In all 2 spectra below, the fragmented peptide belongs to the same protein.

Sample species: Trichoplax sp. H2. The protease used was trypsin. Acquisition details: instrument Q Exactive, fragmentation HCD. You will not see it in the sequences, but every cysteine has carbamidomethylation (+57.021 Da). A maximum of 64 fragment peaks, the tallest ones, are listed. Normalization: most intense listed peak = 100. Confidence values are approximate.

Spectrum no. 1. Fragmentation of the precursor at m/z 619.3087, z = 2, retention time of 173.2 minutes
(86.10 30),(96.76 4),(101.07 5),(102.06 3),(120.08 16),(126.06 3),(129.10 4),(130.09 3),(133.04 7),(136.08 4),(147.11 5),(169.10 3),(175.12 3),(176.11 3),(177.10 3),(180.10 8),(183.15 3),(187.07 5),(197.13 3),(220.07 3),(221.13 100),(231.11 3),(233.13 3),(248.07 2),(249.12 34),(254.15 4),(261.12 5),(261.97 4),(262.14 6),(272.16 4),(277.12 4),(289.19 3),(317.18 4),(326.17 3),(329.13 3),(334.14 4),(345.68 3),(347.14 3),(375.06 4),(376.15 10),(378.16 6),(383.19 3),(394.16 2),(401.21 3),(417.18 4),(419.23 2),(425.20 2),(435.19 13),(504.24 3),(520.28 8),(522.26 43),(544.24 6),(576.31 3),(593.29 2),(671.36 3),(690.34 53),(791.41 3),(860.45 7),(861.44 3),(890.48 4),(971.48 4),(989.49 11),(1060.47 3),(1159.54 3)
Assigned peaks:
imm(L/I): 86.10
imm(E): 102.06
imm(F): 120.08
y1-H2O: 129.10
y1-NH3: 130.09
imm(Y): 136.08
y1: 147.11
internal PA: 169.10
internal EG: 187.07
a2: 221.13
b2-H2O: 231.11
internal PY-CO: 233.13
b2: 249.12
internal PY: 261.12
y2: 262.14
internal FE: 277.12
internal FEG: 334.14
y6++: 345.68
internal PYD: 376.15
b3: 378.16
b4-H2O: 417.18
y3: 425.20
b4: 435.19
y4-H2O: 504.24
y4: 522.26
internal PAPYD: 544.24
y5: 593.29
y6: 690.34
y8: 860.45
y9-H2O: 971.48
y9: 989.49
Top hit: TFEGIPAPYDK, high

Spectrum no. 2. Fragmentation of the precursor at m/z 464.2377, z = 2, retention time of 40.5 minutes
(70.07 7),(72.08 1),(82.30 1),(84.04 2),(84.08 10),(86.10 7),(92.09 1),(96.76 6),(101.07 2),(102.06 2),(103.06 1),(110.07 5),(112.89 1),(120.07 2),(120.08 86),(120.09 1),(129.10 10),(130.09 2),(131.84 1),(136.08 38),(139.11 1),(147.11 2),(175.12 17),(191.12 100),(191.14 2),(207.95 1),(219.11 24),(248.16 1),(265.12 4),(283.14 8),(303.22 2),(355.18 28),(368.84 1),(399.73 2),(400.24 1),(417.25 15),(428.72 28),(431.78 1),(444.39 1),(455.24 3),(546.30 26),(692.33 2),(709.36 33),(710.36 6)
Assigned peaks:
imm(E-H2O): 84.04
imm(K-NH3): 84.08
imm(E): 102.06
imm(F): 120.08
imm(Y): 136.08
y1: 175.12
a2: 191.12
b2: 219.11
y2: 303.22
y5++: 355.18
y3: 417.25
y6++: 428.72
y4: 546.30
y5-NH3: 692.33
y5: 709.36
Top hit: AFYENKR, high

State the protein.
Large ribosomal subunit protein uL13 (TRIADDRAFT_36021, B3RYA7, Trichoplax adhaerens).

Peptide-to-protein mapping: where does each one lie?
TFEGIPAPYDK (104-114), AFYENKR (166-172).

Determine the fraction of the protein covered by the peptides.
18 of the 202 residues, or 9%.